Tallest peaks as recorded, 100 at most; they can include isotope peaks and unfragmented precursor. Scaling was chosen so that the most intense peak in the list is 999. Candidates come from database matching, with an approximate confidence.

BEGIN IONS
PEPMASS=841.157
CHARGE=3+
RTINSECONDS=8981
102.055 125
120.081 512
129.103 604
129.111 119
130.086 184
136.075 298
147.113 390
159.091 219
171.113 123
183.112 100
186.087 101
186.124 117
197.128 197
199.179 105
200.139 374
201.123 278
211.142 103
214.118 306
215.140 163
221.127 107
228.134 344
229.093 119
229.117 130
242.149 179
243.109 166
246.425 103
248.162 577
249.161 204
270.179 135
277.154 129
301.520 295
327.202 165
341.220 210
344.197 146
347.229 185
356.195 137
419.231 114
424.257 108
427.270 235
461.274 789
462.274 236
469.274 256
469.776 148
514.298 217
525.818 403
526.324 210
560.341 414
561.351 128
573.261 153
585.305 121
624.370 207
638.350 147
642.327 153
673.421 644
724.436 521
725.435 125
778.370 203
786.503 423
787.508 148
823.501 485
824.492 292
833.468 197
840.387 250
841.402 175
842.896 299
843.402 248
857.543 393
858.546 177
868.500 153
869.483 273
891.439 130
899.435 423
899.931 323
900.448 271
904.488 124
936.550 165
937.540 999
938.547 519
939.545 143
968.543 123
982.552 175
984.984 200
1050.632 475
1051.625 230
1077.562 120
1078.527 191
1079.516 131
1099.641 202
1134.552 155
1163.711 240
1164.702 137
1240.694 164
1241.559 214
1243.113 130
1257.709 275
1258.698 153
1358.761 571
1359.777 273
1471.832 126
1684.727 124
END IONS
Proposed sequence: KAGGISPLVNLLTGTNQALLVNVTK - 90%
Chemical formula: C112H197N31O34
Explained intensity: 63%
Cleavages seen: 18 of 24
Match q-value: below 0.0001
Protein: Armadillo repeat-containing protein 4 (DPMN_123725, A0A9D4GY17)
Observed mass: 2520.449 Da
Residues whose order the peaks leave open: K1-A2, G3-I5, P7-L8, G14-T15, N16-Q17
Fragment assignments: 120.081 [b3-H2O^2] | 129.103 [y1-H2O] | 130.086 [y1-NH3] | 147.113 [y1] | 171.113 [int GI] | 183.112 [b2-NH3] | 186.087 [int AGG] | 186.124 [int VN-CO] | 197.128 [int LT-H2O] | 200.139 [b2] | 201.123 [int IS] | 211.142 [int PL] | 214.118 [int VN] | 215.140 [int LT] | 228.134 [int NL] | 243.109 [int NQ] | 248.162 [y2] | 327.202 [int LVN] | 341.220 [int NLL] | 347.229 [y3] | 424.257 [int PLVN] | 427.270 [b5] | 461.274 [y4] | 462.274 [y4 M+1] | 469.274 [b10^2] | 469.776 [b10^2 M+1] | 514.298 [b6] | 525.818 [b11^2] | 526.324 [b11^2 M+1] | 560.341 [y5] | 624.370 [b13-NH3^2] | 673.421 [y6] | 724.436 [b8] | 725.435 [b8 M+1] | 786.503 [y7] | 787.508 [y7 M+1] | 823.501 [b9] | 857.543 [y8] | 858.546 [y8 M+1] | 868.500 [b18^2] | 937.540 [b10] | 938.547 [b10 M+1] | 939.545 [b10 M+2] | 1050.632 [b11] | 1099.641 [y10] | 1163.711 [b12] | 1240.694 [y12-NH3] | 1257.709 [y12] | 1358.761 [y13] | 1471.832 [y14]

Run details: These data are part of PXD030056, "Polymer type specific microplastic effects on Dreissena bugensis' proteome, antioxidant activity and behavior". Origin (species): Dreissena rostriformis bugensis. Sample details: material: digestive gland. The proteins had been digested by trypsin. Analysis was carried out on Q Exactive HF-X.